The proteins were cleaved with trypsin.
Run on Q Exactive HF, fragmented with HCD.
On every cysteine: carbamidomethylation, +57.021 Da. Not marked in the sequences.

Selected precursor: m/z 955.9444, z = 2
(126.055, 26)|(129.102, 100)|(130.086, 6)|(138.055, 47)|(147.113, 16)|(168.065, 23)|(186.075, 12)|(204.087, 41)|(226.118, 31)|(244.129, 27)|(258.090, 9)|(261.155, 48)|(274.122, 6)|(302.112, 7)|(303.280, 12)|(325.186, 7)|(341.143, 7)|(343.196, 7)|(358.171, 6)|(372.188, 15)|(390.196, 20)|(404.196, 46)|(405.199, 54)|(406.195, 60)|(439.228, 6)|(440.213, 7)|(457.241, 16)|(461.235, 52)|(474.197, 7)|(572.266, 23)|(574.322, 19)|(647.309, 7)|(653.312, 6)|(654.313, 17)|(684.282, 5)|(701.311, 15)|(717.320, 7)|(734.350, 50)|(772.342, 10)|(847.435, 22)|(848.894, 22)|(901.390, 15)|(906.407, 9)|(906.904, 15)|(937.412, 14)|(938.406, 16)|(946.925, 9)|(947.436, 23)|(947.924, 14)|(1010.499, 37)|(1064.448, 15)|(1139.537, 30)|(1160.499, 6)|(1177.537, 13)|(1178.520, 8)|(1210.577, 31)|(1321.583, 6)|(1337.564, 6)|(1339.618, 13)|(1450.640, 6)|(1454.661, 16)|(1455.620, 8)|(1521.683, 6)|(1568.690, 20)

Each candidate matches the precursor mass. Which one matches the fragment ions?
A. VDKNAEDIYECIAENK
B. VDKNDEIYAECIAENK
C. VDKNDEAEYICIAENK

C fits best. Compare the matched b and y ions: 18 for A, 20 for B and 25 for C.

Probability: 0.99
Interpreted peaks: y1-H2O (129.102), y1-NH3 (130.086), y1 (147.113), y2-NH3 (244.129), y2 (261.155), internal-IC (274.122), b3-H2O (325.186), b3 (343.196), internal-DKN (358.171), y3-H2O (372.188), y3 (390.196), internal-EYI (406.195), b4-H2O (439.228), b4-NH3 (440.213), b4 (457.241), y4 (461.235), b5 (572.266), y5 (574.322), b6-NH3 (684.282), b6 (701.311), y6-NH3 (717.320), y6 (734.350), b7 (772.342), y7 (847.435), y14^2 (848.894), b8 (901.390), y15^2 (906.407), y15^2 iso1 (906.904), prec-NH3^2 (947.436), y8 (1010.499), b9 (1064.448), y9 (1139.537), b10-NH3 (1160.499), b10 (1177.537), y10 (1210.577), b11 (1337.564), y11 (1339.618), b12 (1450.640), b13 (1521.683), y13 (1568.690)